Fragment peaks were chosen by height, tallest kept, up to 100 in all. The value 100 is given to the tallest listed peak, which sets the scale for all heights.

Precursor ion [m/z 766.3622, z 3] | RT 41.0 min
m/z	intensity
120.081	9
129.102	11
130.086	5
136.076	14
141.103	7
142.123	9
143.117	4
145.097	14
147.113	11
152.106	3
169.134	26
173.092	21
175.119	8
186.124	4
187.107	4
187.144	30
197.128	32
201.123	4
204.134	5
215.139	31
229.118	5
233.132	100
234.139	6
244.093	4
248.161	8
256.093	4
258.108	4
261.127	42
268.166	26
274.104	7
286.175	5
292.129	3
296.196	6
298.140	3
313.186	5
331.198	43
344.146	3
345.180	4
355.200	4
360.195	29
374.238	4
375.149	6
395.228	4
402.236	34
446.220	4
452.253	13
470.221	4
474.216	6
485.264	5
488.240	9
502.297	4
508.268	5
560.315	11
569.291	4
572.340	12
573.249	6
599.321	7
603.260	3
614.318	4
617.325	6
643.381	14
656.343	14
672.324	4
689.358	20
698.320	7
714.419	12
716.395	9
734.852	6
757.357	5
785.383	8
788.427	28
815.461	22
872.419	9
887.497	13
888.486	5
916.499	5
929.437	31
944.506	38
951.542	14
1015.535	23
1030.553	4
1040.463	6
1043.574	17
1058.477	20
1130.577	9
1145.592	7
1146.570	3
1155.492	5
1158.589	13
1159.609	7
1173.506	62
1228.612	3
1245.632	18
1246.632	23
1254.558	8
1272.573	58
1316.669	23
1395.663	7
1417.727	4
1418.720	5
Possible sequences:
1. VSEQEVGM[Oxidation]YQNEVVESQGIR (0.90)
Mods: oxidation on M8 | Matched intensity: 9% | Precursor neutral mass: 2296.065 Da | Stretches of unproven order: V1-S2, E3-E5, G7-Q10, N11-E12, S16-I19
Peak assignments: {"y(7)": 788.43, "y(6)": 689.36, "immonium Y": 136.08, "y(8)": 887.50, "y(5)": 560.32, "y(10)": 1130.58, "y(1)": 175.12, "b(5)": 573.25, "b(2)": 187.11, "b(6)": 672.32, "y(6)^2": 345.18, "b(3)-H2O": 298.14}
Looks chimeric with: M[Oxidation]IVDEGSEGFGFTK (2+, m/z 766.85): y(1) 147.11, y(2) 248.16, b(2) 261.13, b(3) 360.20, y(3) 395.23, y(4) 452.25, y(5) 599.32, y(6) 656.34, y(7) 785.38, y(8) 872.42, y(9) 929.44, y(10) 1058.48, y(11) 1173.51, y(12) 1272.57

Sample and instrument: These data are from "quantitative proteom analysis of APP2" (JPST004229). This one is from Arabidopsis thaliana. Proteins were digested with trypsin. Setup: Orbitrap Exploris 480, HCD.